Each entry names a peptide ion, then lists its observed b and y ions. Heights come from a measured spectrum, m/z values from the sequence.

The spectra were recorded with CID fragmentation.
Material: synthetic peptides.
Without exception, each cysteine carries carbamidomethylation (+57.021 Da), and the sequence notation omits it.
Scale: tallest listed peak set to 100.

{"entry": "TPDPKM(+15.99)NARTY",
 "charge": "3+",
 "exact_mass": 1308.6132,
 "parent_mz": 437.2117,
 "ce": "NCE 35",
 "peak_mz": [182.081, 199.108, 283.129, 314.135, 386.176, 411.187, 450.224, 498.750, 510.267, 539.282, 556.264, 564.777, 604.790, 624.310, 771.345],
 "i": [13, 13, 1, 39, 5, 4, 4, 100, 4, 6, 49, 24, 23, 5, 1],
 "ion": ["y1+", "b2+", "y2+", "b3+", "y6++", "b4+", "y7++", "y8++", "y4+", "b5+", "y9++", "b10++", "y10++", "y5+", "y6+"]}

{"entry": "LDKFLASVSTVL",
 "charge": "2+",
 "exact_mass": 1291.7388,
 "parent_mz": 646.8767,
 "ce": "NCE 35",
 "peak_mz": [229.118, 231.170, 332.218, 357.213, 388.221, 419.250, 437.755, 481.271, 504.282, 518.318, 531.795, 532.821, 581.329, 590.335, 605.350, 617.366, 676.388, 688.403, 775.435, 789.472, 874.503, 936.540, 961.535, 1062.583, 1064.635, 1161.651, 1179.662],
 "i": [2, 11, 5, 15, 1, 31, 2, 3, 9, 16, 10, 8, 26, 14, 21, 54, 18, 77, 23, 5, 100, 5, 13, 23, 5, 8, 2],
 "ion": ["b2+", "y2+", "y3+", "b3+", "b7++", "y4+", "b8++", "b9++", "b4+", "y5+", "b10++", "y10++", "b11++", "y11++", "y6+", "b5+", "y7+", "b6+", "b7+", "y8+", "b8+", "y9+", "b9+", "b10+", "y10+", "b11+", "y11+"]}

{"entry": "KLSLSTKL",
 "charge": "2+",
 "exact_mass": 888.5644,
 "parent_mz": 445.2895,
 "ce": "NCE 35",
 "peak_mz": [132.102, 224.642, 242.186, 260.197, 281.184, 324.700, 329.218, 361.245, 379.742, 381.242, 448.277, 529.334, 561.361, 630.382, 648.393, 758.477, 761.477],
 "i": [4, 5, 16, 14, 5, 1, 6, 6, 24, 11, 2, 9, 13, 54, 100, 41, 84],
 "ion": ["y1+", "y4++", "b2+", "y2+", "y5++", "y6++", "b3+", "y3+", "b7++", "y7++", "y4+", "b5+", "y5+", "b6+", "y6+", "b7+", "y7+"]}

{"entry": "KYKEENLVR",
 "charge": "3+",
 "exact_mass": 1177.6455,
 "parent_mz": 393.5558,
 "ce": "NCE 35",
 "peak_mz": [175.119, 274.187, 275.155, 292.166, 339.676, 380.203, 387.271, 444.251, 453.240, 501.314, 502.774, 525.783, 630.357, 759.400],
 "i": [6, 19, 4, 6, 2, 1, 17, 17, 1, 9, 4, 100, 3, 8],
 "ion": ["y1+", "y2+", "b4++", "b2+", "b5++", "y6++", "y3+", "y7++", "b7++", "y4+", "b8++", "y8++", "y5+", "y6+"]}

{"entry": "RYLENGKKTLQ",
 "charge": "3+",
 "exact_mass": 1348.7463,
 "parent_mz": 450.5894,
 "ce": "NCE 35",
 "peak_mz": [147.076, 245.155, 260.160, 309.203, 320.172, 337.713, 338.674, 394.735, 431.233, 433.256, 489.303, 495.280, 515.798, 545.804, 562.298, 597.330, 602.346, 617.398, 674.420, 676.341, 733.363, 861.458],
 "i": [20, 7, 4, 2, 7, 14, 2, 39, 9, 46, 9, 9, 4, 14, 34, 2, 100, 4, 12, 5, 4, 2],
 "ion": ["y1+", "y4++", "y2+", "y5++", "b2+", "y6++", "b5++", "y7++", "b7++", "b3+", "y4+", "b8++", "y9++", "b9++", "b4+", "y10++", "b10++", "y5+", "y6+", "b5+", "b6+", "b7+"]}

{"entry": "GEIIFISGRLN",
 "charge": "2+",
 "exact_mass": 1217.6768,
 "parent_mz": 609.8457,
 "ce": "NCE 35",
 "peak_mz": [187.071, 246.145, 300.155, 402.246, 403.730, 413.239, 459.267, 460.272, 487.277, 516.814, 543.819, 546.299, 560.308, 581.335, 659.383, 673.392, 760.424, 806.452, 817.445, 919.536, 973.547, 1032.620, 1086.631],
 "i": [2, 8, 22, 8, 3, 24, 100, 21, 39, 12, 15, 78, 38, 9, 45, 56, 79, 63, 8, 17, 33, 2, 17],
 "ion": ["b2+", "y2+", "b3+", "y3+", "y7++", "b4+", "y4+", "y8++", "b9++", "y9++", "b10++", "y5+", "b5+", "y10++", "y6+", "b6+", "b7+", "y7+", "b8+", "y8+", "b9+", "y9+", "b10+"]}

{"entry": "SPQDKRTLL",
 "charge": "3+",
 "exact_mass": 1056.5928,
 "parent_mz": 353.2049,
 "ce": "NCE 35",
 "peak_mz": [132.102, 185.092, 315.719, 373.232, 428.178, 437.261, 463.756, 485.788],
 "i": [8, 9, 49, 9, 60, 38, 53, 100],
 "ion": ["y1+", "b2+", "y5++", "y6++", "b4+", "y7++", "b8++", "y8++"]}

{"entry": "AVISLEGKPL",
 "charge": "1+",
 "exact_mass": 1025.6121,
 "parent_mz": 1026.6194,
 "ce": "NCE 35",
 "peak_mz": [357.250, 371.229, 414.271, 484.313, 543.314, 613.356, 656.398, 670.377, 743.430, 798.472, 856.514, 895.525],
 "i": [5, 16, 16, 21, 7, 87, 5, 52, 9, 100, 6, 17],
 "ion": ["y3+", "b4+", "y4+", "b5+", "y5+", "b6+", "y6+", "b7+", "y7+", "b8+", "y8+", "b9+"]}

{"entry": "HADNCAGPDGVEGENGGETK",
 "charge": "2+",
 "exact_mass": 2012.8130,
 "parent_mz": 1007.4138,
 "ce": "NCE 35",
 "peak_mz": [324.130, 377.203, 434.225, 438.173, 491.246, 598.204, 605.289, 640.752, 669.241, 708.815, 726.262, 791.353, 823.315, 845.852, 903.366, 920.396, 938.342, 995.364, 1019.464, 1076.485, 1094.432, 1223.475, 1280.496, 1288.565, 1345.587, 1409.539, 1416.624, 1523.582, 1576.654, 1580.603, 1637.625, 1690.697, 1766.667, 1805.724, 1867.715, 1876.761],
 "i": [3, 2, 3, 6, 4, 9, 23, 2, 21, 9, 23, 42, 3, 3, 8, 31, 100, 7, 2, 99, 30, 32, 3, 26, 38, 15, 23, 11, 5, 4, 2, 12, 8, 13, 2, 4],
 "ion": ["b3+", "y3+", "y4+", "b4+", "y5+", "b5+", "y6+", "b13++", "b6+", "y15++", "b7+", "y8+", "b8+", "y17++", "y18++", "y9+", "b9+", "b10+", "y10+", "y11+", "b11+", "b12+", "b13+", "y13+", "y14+", "b14+", "y15+", "b15+", "y16+", "b16+", "b17+", "y17+", "b18+", "y18+", "b19+", "y19+"]}

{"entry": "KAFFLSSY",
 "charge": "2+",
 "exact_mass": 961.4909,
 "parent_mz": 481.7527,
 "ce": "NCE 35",
 "peak_mz": [182.081, 200.139, 269.113, 347.208, 347.700, 356.145, 391.216, 469.229, 494.276, 607.360, 616.298, 694.392, 763.366, 781.424],
 "i": [74, 5, 43, 61, 7, 78, 65, 22, 23, 91, 22, 53, 18, 100],
 "ion": ["y1+", "b2+", "y2+", "b3+", "b6++", "y3+", "b7++", "y4+", "b4+", "b5+", "y5+", "b6+", "y6+", "b7+"]}

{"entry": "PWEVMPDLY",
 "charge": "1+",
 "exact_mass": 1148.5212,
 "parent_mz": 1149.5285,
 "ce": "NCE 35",
 "peak_mz": [413.182, 507.245, 512.250, 638.285, 643.291, 737.354, 740.344, 855.371, 866.396, 968.455, 1052.476],
 "i": [36, 35, 54, 38, 100, 7, 8, 21, 3, 80, 2],
 "ion": ["b3+", "y4+", "b4+", "y5+", "b5+", "y6+", "b6+", "b7+", "y7+", "b8+", "y8+"]}